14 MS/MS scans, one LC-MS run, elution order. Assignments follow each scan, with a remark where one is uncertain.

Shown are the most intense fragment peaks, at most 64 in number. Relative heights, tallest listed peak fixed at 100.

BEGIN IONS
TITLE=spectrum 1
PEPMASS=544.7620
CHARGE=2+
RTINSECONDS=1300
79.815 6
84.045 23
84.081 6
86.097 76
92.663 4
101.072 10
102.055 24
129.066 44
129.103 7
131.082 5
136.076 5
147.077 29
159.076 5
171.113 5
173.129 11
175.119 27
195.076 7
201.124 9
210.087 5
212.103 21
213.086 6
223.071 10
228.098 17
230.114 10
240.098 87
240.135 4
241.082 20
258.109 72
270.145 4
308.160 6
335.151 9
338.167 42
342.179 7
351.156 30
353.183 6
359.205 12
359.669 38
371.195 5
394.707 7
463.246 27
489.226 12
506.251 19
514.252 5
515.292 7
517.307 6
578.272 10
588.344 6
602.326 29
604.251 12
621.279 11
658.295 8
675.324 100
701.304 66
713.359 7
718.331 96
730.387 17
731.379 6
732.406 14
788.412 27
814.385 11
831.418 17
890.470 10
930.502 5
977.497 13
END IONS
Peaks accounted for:
y1 +R	175.119
y2 +C[Carbamidomethyl]	335.151
y3 +K[Carbamyl]	506.251
y4 +D	621.279
y5 +P	718.331
y5 2+	359.669
y6 +L	831.418
b2 +EQ	258.109
b3 +L	371.195
y3-NH3	489.226
y4-NH3	604.251
y5-NH3	701.304
y5-NH3 2+	351.156
y6-NH3	814.385
b2-H2O	240.098
b2-NH3	241.082
b3-H2O	353.183
a1	102.055
a2	230.114
int(PD)	213.086
imm. E-H2O	84.045
imm. L/I	86.097
imm. Q	101.072
Hits:
1. EQLPDK[Carbamyl]C[Carbamidomethyl]R (probable)
Molecular formula: C43H73N15O16S
Precursor error: +1.3 ppm
Cleavages seen: 6 of 7

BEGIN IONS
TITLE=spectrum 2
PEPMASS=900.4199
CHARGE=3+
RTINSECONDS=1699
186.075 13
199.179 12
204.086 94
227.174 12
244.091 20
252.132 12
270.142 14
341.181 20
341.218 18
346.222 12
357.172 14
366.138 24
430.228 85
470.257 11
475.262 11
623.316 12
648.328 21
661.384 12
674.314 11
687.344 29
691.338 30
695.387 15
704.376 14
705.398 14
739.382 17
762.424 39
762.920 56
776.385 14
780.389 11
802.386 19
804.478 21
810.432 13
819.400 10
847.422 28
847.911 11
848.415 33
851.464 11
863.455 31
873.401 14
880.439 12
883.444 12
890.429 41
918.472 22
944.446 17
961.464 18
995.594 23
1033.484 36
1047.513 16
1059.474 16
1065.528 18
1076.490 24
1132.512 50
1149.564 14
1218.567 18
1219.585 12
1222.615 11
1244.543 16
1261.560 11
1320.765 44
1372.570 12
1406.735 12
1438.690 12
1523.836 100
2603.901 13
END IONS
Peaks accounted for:
y2 +K[Carbamyl]R	346.222
y3 +E	475.262
y5 +SE	691.338
y6 +Q	819.400
y7 +A	890.429
y8 +A	961.464
y9 +D	1076.490
y11 +GQ	1261.560
b3 +LDQ	357.172
b10	1065.528
b14	1438.690
y5-NH3	674.314
y7-NH3	873.401
y8-NH3	944.446
y9-NH3	1059.474
y11-NH3	1244.543
b6-H2O	623.316
b10-H2O	1047.513
Hits:
1. LDQGNLHTSVSSAQGQDAAQSEEK[Carbamyl]R (uncertain)

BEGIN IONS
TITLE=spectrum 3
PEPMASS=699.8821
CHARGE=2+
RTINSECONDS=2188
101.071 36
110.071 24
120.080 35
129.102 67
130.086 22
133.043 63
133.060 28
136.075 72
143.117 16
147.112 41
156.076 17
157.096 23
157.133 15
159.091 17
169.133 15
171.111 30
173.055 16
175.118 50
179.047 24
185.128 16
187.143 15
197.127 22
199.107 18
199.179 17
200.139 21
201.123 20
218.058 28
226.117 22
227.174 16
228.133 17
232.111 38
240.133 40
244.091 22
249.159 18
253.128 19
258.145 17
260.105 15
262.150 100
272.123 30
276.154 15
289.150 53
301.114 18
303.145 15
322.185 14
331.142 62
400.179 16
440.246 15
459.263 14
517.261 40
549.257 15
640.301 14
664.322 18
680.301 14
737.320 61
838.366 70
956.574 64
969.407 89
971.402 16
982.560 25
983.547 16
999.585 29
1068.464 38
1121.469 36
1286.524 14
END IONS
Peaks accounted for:
y1 +K	147.112
y2 +E	276.154
y8	999.585
b2 +VG	157.096
b3 +D	272.123
b4 +Q	400.179
y1-NH3	130.086
y2-H2O	258.145
y8-NH3	982.560
a2	129.102
imm. Q	101.071
Hits:
1. VGDQPTLQLK[Carbamyl]EK (uncertain)

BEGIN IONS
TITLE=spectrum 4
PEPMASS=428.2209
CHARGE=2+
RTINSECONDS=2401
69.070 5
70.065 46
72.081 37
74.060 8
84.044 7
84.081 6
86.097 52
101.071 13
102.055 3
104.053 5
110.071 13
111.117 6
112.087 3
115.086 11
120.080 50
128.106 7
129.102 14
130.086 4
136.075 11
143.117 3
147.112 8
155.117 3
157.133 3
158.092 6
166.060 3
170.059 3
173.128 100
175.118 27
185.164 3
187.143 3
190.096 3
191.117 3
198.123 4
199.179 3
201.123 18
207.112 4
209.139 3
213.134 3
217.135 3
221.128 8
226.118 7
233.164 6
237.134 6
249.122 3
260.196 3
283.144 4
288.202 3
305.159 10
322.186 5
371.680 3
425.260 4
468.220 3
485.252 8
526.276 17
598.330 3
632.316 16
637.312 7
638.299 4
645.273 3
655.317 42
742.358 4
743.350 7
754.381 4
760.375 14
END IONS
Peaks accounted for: no ion series assigned
Hits: no confident match

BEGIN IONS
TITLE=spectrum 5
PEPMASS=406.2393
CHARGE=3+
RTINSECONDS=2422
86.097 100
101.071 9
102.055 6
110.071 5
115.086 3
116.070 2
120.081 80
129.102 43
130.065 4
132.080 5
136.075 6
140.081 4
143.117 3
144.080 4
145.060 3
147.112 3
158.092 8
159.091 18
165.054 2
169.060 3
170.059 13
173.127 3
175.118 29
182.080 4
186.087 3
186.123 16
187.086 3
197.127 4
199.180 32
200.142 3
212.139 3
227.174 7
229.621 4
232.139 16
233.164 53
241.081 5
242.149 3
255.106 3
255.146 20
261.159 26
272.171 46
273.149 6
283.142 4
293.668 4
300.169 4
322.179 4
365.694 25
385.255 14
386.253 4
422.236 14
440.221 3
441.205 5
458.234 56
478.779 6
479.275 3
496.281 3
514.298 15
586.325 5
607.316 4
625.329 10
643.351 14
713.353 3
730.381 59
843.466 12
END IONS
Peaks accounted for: no ion series assigned
Hits: unknown

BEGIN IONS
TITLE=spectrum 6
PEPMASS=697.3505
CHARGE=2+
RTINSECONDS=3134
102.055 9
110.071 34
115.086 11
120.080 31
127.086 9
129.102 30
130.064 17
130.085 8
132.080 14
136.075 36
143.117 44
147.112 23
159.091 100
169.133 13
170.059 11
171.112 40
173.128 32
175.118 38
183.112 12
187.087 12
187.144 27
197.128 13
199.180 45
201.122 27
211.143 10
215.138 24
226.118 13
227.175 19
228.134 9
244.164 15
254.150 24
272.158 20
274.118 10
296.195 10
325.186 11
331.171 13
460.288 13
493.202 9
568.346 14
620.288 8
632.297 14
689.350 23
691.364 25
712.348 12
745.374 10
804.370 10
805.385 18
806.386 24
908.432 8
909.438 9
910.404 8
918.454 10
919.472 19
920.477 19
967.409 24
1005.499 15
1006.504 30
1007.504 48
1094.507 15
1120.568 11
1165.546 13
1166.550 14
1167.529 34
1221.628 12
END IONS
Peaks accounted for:
y1 +R	175.118
y5	632.297
y8 +GYD	967.409
y10 +SL	1167.529
b2 +LI	227.175
b3-H2O	296.195
a2	199.180
imm. E	102.055
imm. Y	136.075
Hits:
1. LISLGYDVENDR (favoured)

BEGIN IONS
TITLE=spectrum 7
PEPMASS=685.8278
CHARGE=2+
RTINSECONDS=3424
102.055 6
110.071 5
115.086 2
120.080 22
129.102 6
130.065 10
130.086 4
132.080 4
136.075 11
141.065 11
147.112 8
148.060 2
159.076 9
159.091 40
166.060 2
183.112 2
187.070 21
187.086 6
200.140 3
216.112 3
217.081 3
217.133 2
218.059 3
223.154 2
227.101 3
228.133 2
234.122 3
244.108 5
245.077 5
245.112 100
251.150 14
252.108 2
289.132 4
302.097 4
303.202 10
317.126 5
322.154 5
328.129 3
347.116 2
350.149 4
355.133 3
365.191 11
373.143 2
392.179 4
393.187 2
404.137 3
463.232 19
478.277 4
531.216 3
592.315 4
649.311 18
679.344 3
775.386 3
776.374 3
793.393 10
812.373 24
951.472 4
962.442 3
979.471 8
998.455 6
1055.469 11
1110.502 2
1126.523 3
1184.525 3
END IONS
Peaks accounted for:
y1 +E	148.060
y2 +P	245.112
y3 +F	392.179
b2 +LH	251.150
b3 +N	365.191
b4 +L	478.277
b5 +N	592.315
b6 +S	679.344
b7 +N	793.393
b8 +W	979.471
b9 +F	1126.523
y2-H2O	227.101
b7-H2O	775.386
b7-NH3	776.374
b8-NH3	962.442
a2	223.154
a8	951.472
int(NL-CO)	200.140
int(NL)	228.133
int(HN)	252.108
imm. E	102.055
imm. H	110.071
imm. F	120.080
imm. W	159.091
Hits:
1. LHNLNSNWFPE (secure)
Molecular formula: C63H87N17O18
Precursor error: -0.3 ppm
Cleavages seen: 9 of 10
Cleavage: one end was not made by the enzyme

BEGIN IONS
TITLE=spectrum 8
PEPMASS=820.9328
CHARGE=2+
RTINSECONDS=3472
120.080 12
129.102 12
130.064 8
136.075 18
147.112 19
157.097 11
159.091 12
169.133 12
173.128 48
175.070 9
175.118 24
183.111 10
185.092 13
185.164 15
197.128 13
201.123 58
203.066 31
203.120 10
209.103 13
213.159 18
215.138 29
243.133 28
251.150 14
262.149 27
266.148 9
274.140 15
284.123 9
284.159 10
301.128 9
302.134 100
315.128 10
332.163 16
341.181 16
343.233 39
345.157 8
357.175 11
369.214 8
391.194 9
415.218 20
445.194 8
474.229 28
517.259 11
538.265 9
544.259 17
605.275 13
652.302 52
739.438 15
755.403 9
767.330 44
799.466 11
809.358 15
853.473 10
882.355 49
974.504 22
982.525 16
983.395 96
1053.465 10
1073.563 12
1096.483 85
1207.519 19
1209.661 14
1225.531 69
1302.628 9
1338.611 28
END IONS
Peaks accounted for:
y1 +K	147.112
y3 +PV	343.233
y7	739.438
y8 +N	853.473
y9 +E	982.525
b2 +TV	201.123
b3 +M	332.163
y1-H2O	129.102
b2-H2O	183.111
a2	173.128
Hits:
1. TVMVN[Deamidated]IENPEGIPVK (uncertain)
2. TVMVNIENPEGIPVK picked at isotope +1 (outside chance)

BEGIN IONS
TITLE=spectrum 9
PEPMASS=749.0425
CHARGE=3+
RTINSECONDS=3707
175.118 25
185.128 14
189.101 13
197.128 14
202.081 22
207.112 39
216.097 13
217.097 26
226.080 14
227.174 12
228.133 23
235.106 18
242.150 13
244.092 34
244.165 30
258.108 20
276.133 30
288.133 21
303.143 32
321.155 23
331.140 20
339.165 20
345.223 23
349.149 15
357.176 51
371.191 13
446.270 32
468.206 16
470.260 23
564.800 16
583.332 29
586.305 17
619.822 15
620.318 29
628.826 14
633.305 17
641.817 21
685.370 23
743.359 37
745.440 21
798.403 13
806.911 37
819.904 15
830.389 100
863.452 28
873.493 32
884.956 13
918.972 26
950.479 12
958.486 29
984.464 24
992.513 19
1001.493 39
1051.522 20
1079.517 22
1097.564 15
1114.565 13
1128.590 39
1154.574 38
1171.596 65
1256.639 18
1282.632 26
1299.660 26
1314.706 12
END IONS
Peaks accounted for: no ion series assigned
Hits: unassigned

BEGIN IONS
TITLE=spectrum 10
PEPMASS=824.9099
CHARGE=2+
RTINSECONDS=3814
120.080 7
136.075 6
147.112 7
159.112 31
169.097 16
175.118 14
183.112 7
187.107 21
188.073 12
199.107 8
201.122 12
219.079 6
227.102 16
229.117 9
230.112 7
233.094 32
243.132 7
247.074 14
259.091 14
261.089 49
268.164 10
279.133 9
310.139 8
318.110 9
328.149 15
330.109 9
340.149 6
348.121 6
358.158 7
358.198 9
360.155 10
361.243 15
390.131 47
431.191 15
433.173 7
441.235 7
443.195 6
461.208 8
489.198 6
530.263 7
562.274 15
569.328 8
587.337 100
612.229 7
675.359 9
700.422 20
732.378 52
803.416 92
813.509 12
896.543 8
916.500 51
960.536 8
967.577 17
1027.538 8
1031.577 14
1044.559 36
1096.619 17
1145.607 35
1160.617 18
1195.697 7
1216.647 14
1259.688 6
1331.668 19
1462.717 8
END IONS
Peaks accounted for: no ion series assigned
Hits: unidentified

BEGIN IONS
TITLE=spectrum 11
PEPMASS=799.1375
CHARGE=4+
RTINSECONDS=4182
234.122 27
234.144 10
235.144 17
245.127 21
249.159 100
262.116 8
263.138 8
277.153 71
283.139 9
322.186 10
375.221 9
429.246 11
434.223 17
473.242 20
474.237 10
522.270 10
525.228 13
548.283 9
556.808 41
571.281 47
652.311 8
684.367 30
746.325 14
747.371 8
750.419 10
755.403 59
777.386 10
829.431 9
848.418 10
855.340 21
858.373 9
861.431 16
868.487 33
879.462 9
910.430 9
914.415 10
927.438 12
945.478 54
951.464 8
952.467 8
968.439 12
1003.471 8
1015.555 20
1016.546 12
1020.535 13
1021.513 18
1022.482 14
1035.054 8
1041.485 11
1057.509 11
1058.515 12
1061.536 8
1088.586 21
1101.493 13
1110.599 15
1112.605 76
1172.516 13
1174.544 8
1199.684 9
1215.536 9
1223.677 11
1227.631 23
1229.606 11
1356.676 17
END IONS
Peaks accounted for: no ion series assigned
Hits: not identified

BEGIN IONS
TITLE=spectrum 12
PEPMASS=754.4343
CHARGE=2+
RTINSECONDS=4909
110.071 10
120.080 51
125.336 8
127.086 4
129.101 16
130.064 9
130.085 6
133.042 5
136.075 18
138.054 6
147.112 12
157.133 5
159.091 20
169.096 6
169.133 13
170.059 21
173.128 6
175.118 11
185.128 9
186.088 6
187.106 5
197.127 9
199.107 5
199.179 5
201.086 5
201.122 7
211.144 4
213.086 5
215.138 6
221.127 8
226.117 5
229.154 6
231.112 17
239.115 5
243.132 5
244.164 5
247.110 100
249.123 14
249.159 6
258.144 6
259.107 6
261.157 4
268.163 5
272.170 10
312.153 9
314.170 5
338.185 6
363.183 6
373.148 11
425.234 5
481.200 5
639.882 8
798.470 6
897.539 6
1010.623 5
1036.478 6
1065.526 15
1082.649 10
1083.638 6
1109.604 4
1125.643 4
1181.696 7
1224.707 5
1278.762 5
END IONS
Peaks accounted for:
y1 +R	175.118
y2 +P	272.170
y6	798.470
y7 +V	897.539
y8 +L	1010.623
y9 +D	1125.643
y10 +V	1224.707
imm. W	159.091
Hits:
1. WPVDLVEK[Carbamyl]LLPR (uncertain)

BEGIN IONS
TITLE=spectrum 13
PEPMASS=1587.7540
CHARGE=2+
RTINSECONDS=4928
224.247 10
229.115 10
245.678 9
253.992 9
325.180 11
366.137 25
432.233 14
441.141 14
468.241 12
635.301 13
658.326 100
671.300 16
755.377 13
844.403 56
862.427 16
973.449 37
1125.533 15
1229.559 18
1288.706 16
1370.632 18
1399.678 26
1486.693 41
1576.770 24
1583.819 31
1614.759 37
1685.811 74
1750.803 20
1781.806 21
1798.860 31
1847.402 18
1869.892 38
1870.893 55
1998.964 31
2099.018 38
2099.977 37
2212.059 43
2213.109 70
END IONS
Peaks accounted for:
y3 +AWR	432.233
y5 +PE	658.326
y6 +W	844.403
y7 +E	973.449
y11	1399.678
y12 +S	1486.693
y13 +Q	1614.759
y14 +A	1685.811
y15 +L	1798.860
y16 +A	1869.892
y17 +Q[Deamidated]	1998.964
y18 +T	2099.977
y19 +L	2213.109
int(DL)	229.115
y16 13C	1870.893
Hits:
1. GMDLEETSVLTQ[Deamidated]ALAQSGQQLEWPEAWR (favoured)

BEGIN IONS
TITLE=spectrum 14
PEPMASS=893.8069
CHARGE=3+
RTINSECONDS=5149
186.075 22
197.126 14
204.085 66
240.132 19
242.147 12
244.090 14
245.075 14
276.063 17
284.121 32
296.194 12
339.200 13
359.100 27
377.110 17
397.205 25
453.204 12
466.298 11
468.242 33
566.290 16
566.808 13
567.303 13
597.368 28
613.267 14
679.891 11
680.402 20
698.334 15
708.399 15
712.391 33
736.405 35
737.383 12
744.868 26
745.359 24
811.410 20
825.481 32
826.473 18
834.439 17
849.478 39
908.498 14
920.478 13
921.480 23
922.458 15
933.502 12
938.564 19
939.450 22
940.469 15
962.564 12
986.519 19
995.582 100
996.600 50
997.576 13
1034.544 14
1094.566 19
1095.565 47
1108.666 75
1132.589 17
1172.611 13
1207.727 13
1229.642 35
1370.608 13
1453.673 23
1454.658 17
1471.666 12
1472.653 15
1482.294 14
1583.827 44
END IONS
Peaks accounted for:
y5	597.368
y6 +D	712.391
y7 +L	825.481
y8 +L	938.564
y9 +G	995.582
y10 +L	1108.666
y11 +V	1207.727
y14 +C[Carbamidomethyl]DT	1583.827
b8	940.469
b13	1472.653
b2-H2O	240.132
b3-H2O	339.200
b4-H2O	468.242
b6-H2O	698.334
b7-H2O	811.410
b8-H2O	922.458
b13-H2O	1454.658
int(C[Carbamidomethyl]DT-H2O)	359.100
int(C[Carbamidomethyl]DT)	377.110
int(LDSH)	453.204
Hits:
1. EKVETELQ[Ammonia-loss]GVC[Carbamidomethyl]DTVLGLLDSHLIK (uncertain)

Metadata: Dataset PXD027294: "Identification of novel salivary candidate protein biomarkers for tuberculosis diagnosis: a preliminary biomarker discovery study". Taxonomy: Homo sapiens. Experimental condition: material: saliva. For digestion, trypsin was used. The instrument was Q Exactive, and the fragmentation method was HCD.